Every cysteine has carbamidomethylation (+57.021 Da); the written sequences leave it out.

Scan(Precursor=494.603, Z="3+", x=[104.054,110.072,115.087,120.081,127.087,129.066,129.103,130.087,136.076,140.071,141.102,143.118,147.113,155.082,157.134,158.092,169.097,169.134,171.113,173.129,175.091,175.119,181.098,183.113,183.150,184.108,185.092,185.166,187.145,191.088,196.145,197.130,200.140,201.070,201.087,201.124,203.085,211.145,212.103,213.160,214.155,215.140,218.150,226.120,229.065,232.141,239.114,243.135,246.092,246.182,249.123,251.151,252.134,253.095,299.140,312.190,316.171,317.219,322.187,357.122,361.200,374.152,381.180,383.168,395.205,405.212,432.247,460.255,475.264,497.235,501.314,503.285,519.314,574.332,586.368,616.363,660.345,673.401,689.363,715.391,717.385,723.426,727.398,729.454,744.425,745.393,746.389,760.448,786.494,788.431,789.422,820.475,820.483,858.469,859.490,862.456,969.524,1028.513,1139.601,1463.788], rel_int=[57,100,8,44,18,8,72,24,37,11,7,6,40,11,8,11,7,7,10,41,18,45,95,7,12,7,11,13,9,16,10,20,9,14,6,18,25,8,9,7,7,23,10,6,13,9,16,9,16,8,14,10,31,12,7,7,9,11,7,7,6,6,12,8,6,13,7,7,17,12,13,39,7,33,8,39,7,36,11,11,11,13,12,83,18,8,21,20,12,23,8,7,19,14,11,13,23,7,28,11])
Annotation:
- 147.113: y1 +K
- 218.150: y2 +A
- 519.314: y5 +TLS
- 729.454: y7 +PL
- 1139.601: y11
- 129.103: y1-H2O
- 130.087: y1-NH3
- 200.140: y2-H2O
- 201.124: y2-NH3
- 212.103: b2-H2O
- 497.235: b5-H2O
- 110.072: imm(H)
Sequences that fit:
* QTLGDTHPLTLSAK, probable
Explained intensity: 23%
Backbone bonds with an ion: 5 of 13
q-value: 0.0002
Organism: Streptomyces rimosus
Measured neutral mass: 1480.787 Da
Residues the ladder does not order: Q1-L3, G4-H7, P8-L9, T10-S12

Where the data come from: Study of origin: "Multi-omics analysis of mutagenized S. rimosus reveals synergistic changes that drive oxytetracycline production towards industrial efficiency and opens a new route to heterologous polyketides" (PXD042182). The sample was taken from Streptomyces rimosus subsp. rimosus. The sample: material: cells. For digestion, trypsin was used. Mass spectrometer used: Q Exactive HF. Peaks come from MaxQuant's processed lists, in which most multiply charged fragments are given as 1+.